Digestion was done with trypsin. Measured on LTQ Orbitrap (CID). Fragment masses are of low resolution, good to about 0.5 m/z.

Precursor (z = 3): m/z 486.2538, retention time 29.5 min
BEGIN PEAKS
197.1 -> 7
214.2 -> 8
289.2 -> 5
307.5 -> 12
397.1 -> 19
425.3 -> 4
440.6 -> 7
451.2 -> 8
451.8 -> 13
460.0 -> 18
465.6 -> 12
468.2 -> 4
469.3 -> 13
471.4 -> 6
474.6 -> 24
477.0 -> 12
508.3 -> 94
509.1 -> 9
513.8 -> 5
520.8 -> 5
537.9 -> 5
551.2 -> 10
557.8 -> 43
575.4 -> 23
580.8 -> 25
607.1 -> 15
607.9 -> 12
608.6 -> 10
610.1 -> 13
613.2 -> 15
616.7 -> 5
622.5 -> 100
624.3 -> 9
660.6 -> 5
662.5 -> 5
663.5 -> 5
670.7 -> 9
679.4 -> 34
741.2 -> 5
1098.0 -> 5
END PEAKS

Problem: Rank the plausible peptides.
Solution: VNEVLTHLGDTMK (prob. 99%)

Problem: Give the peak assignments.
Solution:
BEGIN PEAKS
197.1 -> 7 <b2-NH3>
214.2 -> 8 <b2>
289.2 -> 5 <?>
307.5 -> 12 <?>
397.1 -> 19 <b7 2+>
425.3 -> 4 <b4-NH3>
440.6 -> 7 <?>
451.2 -> 8 <?>
451.8 -> 13 <y8 2+>
460.0 -> 18 <?>
465.6 -> 12 <?>
468.2 -> 4 <?>
469.3 -> 13 <?>
471.4 -> 6 <?>
474.6 -> 24 <?>
477.0 -> 12 <?>
508.3 -> 94 <y9 2+>
509.1 -> 9 <?>
513.8 -> 5 <?>
520.8 -> 5 <?>
537.9 -> 5 <?>
551.2 -> 10 <y5>
557.8 -> 43 <y10 2+>
575.4 -> 23 <?>
580.8 -> 25 <?>
607.1 -> 15 <?>
607.9 -> 12 <?>
608.6 -> 10 <?>
610.1 -> 13 <?>
613.2 -> 15 <y11-H2O 2+>
616.7 -> 5 <?>
622.5 -> 100 <y11 2+>
624.3 -> 9 <?>
660.6 -> 5 <?>
662.5 -> 5 <?>
663.5 -> 5 <?>
670.7 -> 9 <?>
679.4 -> 34 <y12 2+>
741.2 -> 5 <?>
1098.0 -> 5 <?>
END PEAKS

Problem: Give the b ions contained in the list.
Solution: b2 and b7.

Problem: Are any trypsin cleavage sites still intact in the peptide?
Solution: No missed sites.